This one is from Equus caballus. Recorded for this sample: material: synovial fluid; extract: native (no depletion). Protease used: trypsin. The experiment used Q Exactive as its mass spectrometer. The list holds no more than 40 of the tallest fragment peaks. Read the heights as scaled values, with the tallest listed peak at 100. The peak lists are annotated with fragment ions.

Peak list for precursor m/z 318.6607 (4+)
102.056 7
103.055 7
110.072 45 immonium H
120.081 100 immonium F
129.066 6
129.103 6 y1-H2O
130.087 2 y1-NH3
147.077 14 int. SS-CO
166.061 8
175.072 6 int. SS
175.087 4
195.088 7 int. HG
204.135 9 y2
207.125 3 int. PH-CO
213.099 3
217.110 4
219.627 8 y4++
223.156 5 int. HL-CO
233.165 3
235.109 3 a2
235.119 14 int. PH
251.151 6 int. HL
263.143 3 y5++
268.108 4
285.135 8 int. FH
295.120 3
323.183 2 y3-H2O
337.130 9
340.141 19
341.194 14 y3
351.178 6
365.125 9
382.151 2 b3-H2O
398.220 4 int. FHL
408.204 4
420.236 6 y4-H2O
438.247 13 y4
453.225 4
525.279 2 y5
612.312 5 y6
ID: DFHLFSSPHGK
Conf.: very strong
Calculated mass: 1270.6095 Da | Explained intensity: 74% | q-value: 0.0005